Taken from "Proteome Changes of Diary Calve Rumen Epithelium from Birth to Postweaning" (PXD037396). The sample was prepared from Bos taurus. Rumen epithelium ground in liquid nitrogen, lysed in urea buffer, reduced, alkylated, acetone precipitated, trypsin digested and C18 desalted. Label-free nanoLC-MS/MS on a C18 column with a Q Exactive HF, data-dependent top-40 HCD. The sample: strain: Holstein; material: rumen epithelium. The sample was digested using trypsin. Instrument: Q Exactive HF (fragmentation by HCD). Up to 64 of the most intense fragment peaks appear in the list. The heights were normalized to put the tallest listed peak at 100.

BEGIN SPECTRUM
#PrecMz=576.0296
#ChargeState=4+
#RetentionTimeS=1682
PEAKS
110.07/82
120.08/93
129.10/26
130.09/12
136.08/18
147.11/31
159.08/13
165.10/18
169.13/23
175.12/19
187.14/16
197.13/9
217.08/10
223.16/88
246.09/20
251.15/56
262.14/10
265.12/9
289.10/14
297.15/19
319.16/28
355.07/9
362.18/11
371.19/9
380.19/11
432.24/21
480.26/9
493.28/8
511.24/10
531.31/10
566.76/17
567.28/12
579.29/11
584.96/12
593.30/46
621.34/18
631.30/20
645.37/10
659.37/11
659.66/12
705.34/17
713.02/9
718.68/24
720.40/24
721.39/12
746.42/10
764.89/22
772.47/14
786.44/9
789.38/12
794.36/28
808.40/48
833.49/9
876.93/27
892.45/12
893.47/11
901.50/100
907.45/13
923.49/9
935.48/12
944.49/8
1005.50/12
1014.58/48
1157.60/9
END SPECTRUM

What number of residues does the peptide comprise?
The peptide is 21 residues long.

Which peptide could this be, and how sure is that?
FC(cam)QLHSSGARPPAPAMP(ox)GFTR - 0.85; alternatively FC(cam)QLHSSGARPPAPAM(ox)PGFTR - 0.10
The fragments leave the site open.

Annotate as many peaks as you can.
120.08 (Imm-F), 110.07 (Imm-H), 808.40 (y16 2+), 593.30 (y5), 876.93 (y17 2+), 718.68 (y20 3+), 764.89 (y15 2+), 297.15 (y5 2+), 175.12 (y1), 705.34 (b13 2+), 584.96 (y17 3+), 789.38 (b15 2+), 579.29 (y11 2+), 480.26 (y4)
Likely also present: HIEIQVLGDK, 2+, precursor 576.32. Ions: 147.11 (y1), 251.15 (b2), 262.14 (y2), 319.16 (y3), 380.19 (b3), 432.24 (y4), 531.31 (y5), 621.34 (b5), 659.37 (y6), 720.40 (b6), 833.49 (b7), 901.50 (y8), 1014.58 (y9)